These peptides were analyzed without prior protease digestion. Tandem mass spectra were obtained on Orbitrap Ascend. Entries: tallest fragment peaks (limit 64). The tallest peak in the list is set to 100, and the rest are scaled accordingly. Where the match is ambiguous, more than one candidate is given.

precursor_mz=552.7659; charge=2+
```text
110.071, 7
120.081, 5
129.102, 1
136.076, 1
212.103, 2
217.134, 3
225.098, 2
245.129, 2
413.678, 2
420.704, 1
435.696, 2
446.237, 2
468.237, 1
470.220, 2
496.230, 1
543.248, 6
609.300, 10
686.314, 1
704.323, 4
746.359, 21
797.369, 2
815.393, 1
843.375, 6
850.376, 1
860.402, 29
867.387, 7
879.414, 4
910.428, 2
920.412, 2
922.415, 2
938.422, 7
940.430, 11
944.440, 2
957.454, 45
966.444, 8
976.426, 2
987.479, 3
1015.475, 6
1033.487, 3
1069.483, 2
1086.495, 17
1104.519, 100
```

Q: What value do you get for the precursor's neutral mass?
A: 1103.517 Da, where the mass equals 2 times (m/z − 1.00728).

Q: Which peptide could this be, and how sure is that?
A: FPNHYREAA (99%)

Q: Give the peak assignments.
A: 110.071 imm. H, 120.081 imm. F, 136.076 imm. Y, 212.103 int. PN, 217.134 a2, 245.129 b2, 446.237 y4, 468.237 a4, 496.230 b4, 609.300 y5, 746.359 y6, 797.369 int. PNHYRE, 815.393 b6, 843.375 y7-NH3, 860.402 y7, 940.430 y8-NH3, 944.440 b7, 957.454 y8, 987.479 a8, 1015.475 b8, 1104.519 precursor
Looks chimeric with: HSGRHEYAF/2 at m/z 552.25, with 225.098 b2, 704.323 b6, 867.387 b7, 879.414 y7, 938.422 b8, 966.444 y8